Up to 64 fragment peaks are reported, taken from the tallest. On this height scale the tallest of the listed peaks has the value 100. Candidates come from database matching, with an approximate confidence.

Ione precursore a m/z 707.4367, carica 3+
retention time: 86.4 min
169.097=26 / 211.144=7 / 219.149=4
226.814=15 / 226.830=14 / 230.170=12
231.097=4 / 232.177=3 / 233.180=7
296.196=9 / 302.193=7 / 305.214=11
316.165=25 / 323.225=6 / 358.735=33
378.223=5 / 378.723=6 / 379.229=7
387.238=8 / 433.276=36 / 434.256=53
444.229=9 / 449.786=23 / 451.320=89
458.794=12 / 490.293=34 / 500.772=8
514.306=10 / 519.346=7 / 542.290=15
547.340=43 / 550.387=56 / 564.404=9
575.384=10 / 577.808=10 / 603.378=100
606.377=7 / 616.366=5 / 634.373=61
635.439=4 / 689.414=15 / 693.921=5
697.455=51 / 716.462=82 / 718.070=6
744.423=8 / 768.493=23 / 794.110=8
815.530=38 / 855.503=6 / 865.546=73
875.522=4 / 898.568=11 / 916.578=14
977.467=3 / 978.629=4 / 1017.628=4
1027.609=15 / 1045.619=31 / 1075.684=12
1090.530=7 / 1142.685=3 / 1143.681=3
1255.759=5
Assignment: (tmtpro)-GQILVTEPLPAFVK(tmtpro) - very high
Modifications: a TMTpro tag on the N-terminus and a TMTpro tag on K14; Calculated monoisotopic mass: 2119.2902 Da; Matched intensity: 62%; Bonds covered: 12 of 13; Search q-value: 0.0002; Protein match: Oxidoreductase (ordL, Q6MM11)
Marked peaks:
169.097=26 = int PA / 211.144=7 = int PL / 219.149=4 = ?
226.814=15 = ? / 226.830=14 = ? / 230.170=12 = ?
231.097=4 = int TE / 232.177=3 = ? / 233.180=7 = ?
296.196=9 = ? / 302.193=7 = ? / 305.214=11 = tag ion
316.165=25 = int PAF / 323.225=6 = ? / 358.735=33 = ?
378.223=5 = ? / 378.723=6 = ? / 379.229=7 = ?
387.238=8 = ? / 433.276=36 = y5++ / 434.256=53 = ?
444.229=9 = ? / 449.786=23 = ? / 451.320=89 = y1
458.794=12 = ? / 490.293=34 = b2 / 500.772=8 = ?
514.306=10 = ? / 519.346=7 = ? / 542.290=15 = ?
547.340=43 = ? / 550.387=56 = y2 / 564.404=9 = ?
575.384=10 = a3 / 577.808=10 = ? / 603.378=100 = b3
606.377=7 = ? / 616.366=5 = ? / 634.373=61 = ?
635.439=4 = ? / 689.414=15 = ? / 693.921=5 = y10-H2O++
697.455=51 = y3 / 716.462=82 = b4 / 718.070=6 = ?
744.423=8 = ? / 768.493=23 = y4 / 794.110=8 = ?
815.530=38 = b5 / 855.503=6 = ? / 865.546=73 = y5
875.522=4 = ? / 898.568=11 = b6-H2O / 916.578=14 = b6
977.467=3 = ? / 978.629=4 = y6 / 1017.628=4 = a7
1027.609=15 = b7-H2O / 1045.619=31 = b7 / 1075.684=12 = y7
1090.530=7 = ? / 1142.685=3 = ? / 1143.681=3 = ?
1255.759=5 = b9

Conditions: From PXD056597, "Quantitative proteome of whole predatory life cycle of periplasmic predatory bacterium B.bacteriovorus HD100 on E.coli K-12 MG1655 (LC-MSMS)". The origin of the sample is Bdellovibrio bacteriovorus HD100. Recorded for this sample: strain: HD100 and K-12 MG1655; material: cell pellet; genotype: wild type; medium: Ca/HEPES buffer. The proteins underwent trypsin digestion. The data come from Orbitrap Fusion Lumos.